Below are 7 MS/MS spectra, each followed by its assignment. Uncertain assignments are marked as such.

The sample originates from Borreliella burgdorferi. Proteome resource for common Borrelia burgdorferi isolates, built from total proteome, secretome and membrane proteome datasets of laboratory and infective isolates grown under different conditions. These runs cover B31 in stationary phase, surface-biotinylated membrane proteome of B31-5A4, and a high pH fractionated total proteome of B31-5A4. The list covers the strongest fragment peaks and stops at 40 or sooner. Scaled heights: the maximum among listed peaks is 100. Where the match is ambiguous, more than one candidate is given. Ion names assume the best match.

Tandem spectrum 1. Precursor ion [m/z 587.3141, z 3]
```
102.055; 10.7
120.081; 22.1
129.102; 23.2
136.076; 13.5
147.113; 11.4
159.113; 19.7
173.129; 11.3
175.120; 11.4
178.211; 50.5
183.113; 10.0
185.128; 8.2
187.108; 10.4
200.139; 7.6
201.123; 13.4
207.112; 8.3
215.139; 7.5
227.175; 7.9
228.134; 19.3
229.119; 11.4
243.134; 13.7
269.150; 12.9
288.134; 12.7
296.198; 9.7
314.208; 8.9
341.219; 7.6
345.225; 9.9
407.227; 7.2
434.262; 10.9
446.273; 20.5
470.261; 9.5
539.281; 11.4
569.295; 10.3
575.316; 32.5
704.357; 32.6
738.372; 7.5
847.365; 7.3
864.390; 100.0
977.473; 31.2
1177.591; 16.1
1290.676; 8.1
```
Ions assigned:
  175.120 y1 +R
  345.225 y3 +GI
  446.273 y4 +T
  575.316 y5 +E
  704.357 y6 +E
  864.390 y7 +C(+57.02)
  977.473 y8 +I
  1177.591 y10 +SL
  1290.676 y11 +I
  228.134 b3 +GAV
  470.261 b5 +EL
  847.365 y7-NH3
  200.139 a3
  173.129 int. IS-CO
  183.113 int. IS-H2O
  201.123 int. IS
  215.139 int. EL-CO
  227.175 int. LI
  229.119 int. VE
  243.134 int. EL
  296.198 int. LIS-H2O
  314.208 int. LIS
  102.055 imm. E
Interpretation: GAVELISLIC(+57.02)EETGIR
Certainty: firm

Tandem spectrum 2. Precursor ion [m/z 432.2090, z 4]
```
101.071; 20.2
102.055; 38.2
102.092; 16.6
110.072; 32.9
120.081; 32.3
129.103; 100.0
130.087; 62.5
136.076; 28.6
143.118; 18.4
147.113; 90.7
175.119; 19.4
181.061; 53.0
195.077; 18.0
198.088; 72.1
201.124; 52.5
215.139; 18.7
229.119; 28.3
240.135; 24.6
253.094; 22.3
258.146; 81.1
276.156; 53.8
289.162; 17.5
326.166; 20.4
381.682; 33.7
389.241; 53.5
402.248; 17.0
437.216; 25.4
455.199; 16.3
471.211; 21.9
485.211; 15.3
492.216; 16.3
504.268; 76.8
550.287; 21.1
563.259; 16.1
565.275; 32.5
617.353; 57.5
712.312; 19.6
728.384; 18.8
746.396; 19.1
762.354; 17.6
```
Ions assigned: none made
Interpretation: no reliable match

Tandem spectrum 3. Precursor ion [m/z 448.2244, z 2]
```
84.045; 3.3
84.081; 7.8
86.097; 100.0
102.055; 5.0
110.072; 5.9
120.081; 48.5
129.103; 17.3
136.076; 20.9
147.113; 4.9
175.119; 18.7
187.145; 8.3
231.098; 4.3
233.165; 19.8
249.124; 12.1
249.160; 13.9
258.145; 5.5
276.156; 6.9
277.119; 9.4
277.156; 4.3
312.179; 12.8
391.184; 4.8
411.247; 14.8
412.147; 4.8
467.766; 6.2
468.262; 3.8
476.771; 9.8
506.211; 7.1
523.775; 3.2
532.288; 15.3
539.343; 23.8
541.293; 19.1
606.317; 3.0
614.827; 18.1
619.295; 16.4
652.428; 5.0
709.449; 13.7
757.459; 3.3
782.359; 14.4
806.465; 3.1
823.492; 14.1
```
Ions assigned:
  147.113 y1 +K
  276.156 y2 +E
  391.184 y3 +D
  506.211 y4 +N(+0.98)
  619.295 y5 +I
  782.359 y6 +Y
  277.156 b2 +IY
  129.103 y1-H2O
  258.145 y2-H2O
  249.160 a2
  84.045 imm. E-H2O
  84.081 imm. K-NH3
  86.097 imm. L/I
  102.055 imm. E
  136.076 imm. Y
Interpretation: IYIN(+0.98)DEK
Certainty: firm

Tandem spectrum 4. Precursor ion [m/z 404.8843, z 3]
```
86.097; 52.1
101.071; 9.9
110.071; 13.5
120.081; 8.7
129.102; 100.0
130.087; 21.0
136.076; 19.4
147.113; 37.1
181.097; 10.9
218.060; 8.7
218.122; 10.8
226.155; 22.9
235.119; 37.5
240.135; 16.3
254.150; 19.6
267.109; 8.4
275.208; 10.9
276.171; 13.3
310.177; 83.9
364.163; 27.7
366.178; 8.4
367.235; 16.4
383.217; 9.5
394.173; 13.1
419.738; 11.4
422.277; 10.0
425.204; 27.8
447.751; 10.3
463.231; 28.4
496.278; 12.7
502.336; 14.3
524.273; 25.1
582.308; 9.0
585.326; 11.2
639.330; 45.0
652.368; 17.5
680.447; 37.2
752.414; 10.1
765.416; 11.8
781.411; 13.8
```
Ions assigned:
  147.113 y1 +K
  310.177 y2 +Y
  425.204 y3 +D
  524.273 y4 +V
  652.368 y5 +K
  781.411 y6 +E
  447.751 y7++ +L
  129.102 y1-H2O
  130.087 y1-NH3
  254.150 b3-CH4SO
  367.235 b4-CH4SO
  496.278 b5-CH4SO
  383.217 precursor-CH4SO+++
  86.097 imm. L/I
  136.076 imm. Y
Interpretation: M(+15.99)GLLEKVDYK at M+1
Certainty: firm

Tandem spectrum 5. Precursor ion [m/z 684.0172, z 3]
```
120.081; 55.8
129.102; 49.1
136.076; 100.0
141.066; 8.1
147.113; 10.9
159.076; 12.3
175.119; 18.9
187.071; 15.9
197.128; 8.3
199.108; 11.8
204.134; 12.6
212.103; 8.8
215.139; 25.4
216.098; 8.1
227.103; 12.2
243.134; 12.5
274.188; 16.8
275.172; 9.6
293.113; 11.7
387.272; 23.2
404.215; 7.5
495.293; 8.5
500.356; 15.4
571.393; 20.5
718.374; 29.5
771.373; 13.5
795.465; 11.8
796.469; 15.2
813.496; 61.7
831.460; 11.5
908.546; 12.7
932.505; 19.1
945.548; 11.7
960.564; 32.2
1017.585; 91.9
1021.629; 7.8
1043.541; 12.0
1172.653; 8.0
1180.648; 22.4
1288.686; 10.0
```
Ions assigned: none made
Interpretation: none found

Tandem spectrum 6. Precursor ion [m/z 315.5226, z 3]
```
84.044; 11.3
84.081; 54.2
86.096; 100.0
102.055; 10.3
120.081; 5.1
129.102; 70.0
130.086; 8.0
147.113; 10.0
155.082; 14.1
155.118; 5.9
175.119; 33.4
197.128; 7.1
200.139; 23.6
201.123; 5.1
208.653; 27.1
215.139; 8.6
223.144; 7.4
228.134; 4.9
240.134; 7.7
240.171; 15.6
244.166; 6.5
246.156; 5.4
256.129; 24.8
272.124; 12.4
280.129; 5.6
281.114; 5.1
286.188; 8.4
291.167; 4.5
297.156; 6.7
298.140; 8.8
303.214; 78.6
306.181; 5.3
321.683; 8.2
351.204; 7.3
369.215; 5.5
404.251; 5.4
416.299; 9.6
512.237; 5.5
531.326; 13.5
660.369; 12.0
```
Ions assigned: none made
Interpretation: unidentified

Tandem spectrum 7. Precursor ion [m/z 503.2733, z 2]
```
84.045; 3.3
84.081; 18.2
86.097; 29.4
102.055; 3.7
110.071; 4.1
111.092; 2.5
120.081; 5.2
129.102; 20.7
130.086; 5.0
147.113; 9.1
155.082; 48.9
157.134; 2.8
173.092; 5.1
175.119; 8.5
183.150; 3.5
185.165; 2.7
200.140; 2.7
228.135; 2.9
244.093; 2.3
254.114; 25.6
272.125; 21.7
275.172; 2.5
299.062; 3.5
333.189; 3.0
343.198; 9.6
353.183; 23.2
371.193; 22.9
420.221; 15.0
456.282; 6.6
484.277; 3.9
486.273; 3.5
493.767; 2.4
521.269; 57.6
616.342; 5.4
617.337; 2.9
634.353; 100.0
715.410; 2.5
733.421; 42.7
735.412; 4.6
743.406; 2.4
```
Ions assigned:
  147.113 y1 +K
  521.269 y4 +MKD
  634.353 y5 +L
  735.412 y6 +T
  371.193 b3 +(+42.01)-LNT
  484.277 b4 +L
  743.406 b6 +MK
  129.102 y1-H2O
  130.086 y1-NH3
  616.342 y5-H2O
  617.337 y5-NH3
  353.183 b3-H2O
  343.198 a3
  456.282 a4
  715.410 a6
  493.767 precursor-H2O++
  84.081 imm. K-NH3
  86.097 imm. L/I
Interpretation: (+42.01)-LNTLMKDK at M+1
Certainty: good